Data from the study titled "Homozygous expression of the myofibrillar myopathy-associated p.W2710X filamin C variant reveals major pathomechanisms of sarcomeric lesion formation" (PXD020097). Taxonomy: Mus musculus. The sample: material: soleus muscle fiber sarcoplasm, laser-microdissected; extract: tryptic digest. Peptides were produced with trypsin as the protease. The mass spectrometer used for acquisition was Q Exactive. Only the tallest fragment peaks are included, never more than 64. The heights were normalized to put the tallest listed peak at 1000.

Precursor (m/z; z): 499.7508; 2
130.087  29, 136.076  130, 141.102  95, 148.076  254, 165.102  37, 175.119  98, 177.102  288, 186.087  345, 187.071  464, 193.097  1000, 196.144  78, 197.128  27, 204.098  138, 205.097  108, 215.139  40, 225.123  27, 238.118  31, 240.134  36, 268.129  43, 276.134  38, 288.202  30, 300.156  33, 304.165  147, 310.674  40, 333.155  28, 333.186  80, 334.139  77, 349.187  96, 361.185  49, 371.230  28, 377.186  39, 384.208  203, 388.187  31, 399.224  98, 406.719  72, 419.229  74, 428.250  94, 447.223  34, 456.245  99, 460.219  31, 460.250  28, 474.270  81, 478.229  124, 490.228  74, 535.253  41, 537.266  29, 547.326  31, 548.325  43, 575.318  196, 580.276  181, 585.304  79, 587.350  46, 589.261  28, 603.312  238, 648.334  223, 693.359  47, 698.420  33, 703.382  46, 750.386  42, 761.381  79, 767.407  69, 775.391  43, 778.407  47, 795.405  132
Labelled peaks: {"204.098": "y2", "778.407": "y7", "349.187": "b2", "478.229": "b3", "648.334": "b5", "795.405": "b6", "186.087": "y2-H2O", "187.071": "y2-NH3", "333.155": "y3-H2O", "334.139": "y3-NH3", "761.381": "y7-NH3", "460.219": "b3-H2O", "193.097": "a1", "767.407": "a6", "300.156": "int(ELG)", "371.230": "int(KEL)", "428.250": "int(KELG)", "447.223": "int(ELGF)", "136.076": "imm(Y)"}
Likeliest peptide: (+57.02)-YKELGFQG
Probability: 85%
Alternative assignments: something else - 15%
Mass error: +0.2 ppm